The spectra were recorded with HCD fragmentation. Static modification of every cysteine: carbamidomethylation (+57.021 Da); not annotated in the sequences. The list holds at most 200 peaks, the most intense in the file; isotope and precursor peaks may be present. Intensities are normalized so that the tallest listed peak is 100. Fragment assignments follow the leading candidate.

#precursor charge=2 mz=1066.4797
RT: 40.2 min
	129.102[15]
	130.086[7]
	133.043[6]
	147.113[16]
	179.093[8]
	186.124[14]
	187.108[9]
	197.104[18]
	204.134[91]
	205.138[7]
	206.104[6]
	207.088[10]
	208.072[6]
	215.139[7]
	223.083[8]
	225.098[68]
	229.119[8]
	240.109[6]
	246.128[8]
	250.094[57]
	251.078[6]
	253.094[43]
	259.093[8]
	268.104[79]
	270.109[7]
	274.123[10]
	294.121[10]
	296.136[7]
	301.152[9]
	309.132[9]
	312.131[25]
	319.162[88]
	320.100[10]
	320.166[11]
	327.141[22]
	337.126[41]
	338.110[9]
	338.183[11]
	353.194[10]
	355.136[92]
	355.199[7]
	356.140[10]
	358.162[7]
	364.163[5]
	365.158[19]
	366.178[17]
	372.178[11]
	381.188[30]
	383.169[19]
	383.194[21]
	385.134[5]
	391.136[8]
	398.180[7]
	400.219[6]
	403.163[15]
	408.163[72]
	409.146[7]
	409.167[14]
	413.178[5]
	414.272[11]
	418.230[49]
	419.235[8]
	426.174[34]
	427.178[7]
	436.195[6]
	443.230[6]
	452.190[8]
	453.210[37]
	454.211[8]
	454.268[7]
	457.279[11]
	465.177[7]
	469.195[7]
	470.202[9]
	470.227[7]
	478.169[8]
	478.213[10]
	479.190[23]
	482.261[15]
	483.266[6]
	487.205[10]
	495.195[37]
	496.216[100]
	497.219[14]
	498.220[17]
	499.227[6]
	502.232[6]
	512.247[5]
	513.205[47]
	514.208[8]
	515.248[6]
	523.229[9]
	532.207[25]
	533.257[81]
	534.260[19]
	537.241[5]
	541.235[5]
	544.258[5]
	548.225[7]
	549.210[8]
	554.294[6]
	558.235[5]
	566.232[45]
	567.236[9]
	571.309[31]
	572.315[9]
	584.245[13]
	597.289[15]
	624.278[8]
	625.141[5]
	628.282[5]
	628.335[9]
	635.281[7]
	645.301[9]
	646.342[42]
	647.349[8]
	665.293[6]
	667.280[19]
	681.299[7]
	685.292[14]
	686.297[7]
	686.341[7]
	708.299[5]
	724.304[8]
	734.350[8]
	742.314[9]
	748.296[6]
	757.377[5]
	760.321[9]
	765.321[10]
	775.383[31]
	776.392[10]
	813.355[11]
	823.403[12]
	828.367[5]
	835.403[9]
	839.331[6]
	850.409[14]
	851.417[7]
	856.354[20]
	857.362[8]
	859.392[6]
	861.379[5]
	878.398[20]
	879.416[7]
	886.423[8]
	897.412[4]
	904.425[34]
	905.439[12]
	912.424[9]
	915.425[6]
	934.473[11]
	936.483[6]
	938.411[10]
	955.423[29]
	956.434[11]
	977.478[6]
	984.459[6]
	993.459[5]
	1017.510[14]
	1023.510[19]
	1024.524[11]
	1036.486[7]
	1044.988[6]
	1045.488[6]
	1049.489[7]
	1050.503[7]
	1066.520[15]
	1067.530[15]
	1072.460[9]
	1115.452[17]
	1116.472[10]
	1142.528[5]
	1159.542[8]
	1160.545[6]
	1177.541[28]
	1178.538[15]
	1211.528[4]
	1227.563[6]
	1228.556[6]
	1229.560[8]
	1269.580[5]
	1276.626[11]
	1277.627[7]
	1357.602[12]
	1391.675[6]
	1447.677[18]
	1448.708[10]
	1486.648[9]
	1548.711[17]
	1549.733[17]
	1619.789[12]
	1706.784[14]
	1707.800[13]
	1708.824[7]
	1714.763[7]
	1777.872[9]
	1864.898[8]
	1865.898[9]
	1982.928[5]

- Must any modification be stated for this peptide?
  Yes; carbamylation on the N-terminus.

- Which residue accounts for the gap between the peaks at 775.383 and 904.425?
  The spacing of 129.042 matches glutamate (E), whose residue mass is 129.043.

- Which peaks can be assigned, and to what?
  147.113	y1 +K
204.134	y2 +G
319.162	y3 +D
418.230	y4 +V
533.257	y5 +D
646.342	y6 +I
775.383	y7 +E
904.425	y8 +E
1017.510	y9 +I
1177.541	y10 +C
1447.677	y13 +GNV
1548.711	y14 +T
1706.784	y16 +SA
268.104	b2 +[Carbamyl]-SH
355.136	b3 +S
426.174	b4 +A
513.205	b5 +S
584.245	b6 +A
685.292	b7 +T
742.314	b8 +G
856.354	b9 +N
955.423	b10 +V
478.213	b10++
1115.452	b11 +C
558.235	b11++
129.102	y1-H2O
130.086	y1-NH3
186.124	y2-H2O
187.108	y2-NH3
301.152	y3-H2O
400.219	y4-H2O
515.248	y5-H2O
628.335	y6-H2O
757.377	y7-H2O
886.423	y8-H2O
1159.542	y10-H2O
250.094	b2-H2O
337.126	b3-H2O
408.163	b4-H2O
495.195	b5-H2O
566.232	b6-H2O
667.280	b7-H2O
724.304	b8-H2O
839.331	b9-NH3
240.109	a2
327.141	a3
398.180	a4
197.104	HS-CO internal
207.088	HS-H2O internal
225.098	HS internal
229.119	ID internal
246.128	CI-CO internal
259.093	EE internal
274.123	CI internal
296.136	HSA internal
358.162	EID internal
372.178	IEE internal
383.169	HSAS internal
403.163	CIE internal
487.205	EEID internal
502.232	VCIE internal
532.207	CIEE internal
133.043	imm. C(cam)
205.138	y2 isotope
320.166	y3 isotope
356.140	b3 isotope
409.167	b4-H2O isotope
419.235	y4 isotope
427.178	b4 isotope
514.208	b5 isotope
534.260	y5 isotope
567.236	b6-H2O isotope
647.349	y6 isotope
686.297	b7 isotope
776.392	y7 isotope
857.362	b9 isotope
956.434	b10 isotope
1160.545	y10-H2O isotope
1178.538	y10 isotope
1707.800	y16 isotope

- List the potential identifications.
  [Carbamyl]-SHSASATGNVCIEEIDVDGK, confident, 99%

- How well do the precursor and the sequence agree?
  Theoretical m/z 1066.4817; mass error -1.8 ppm.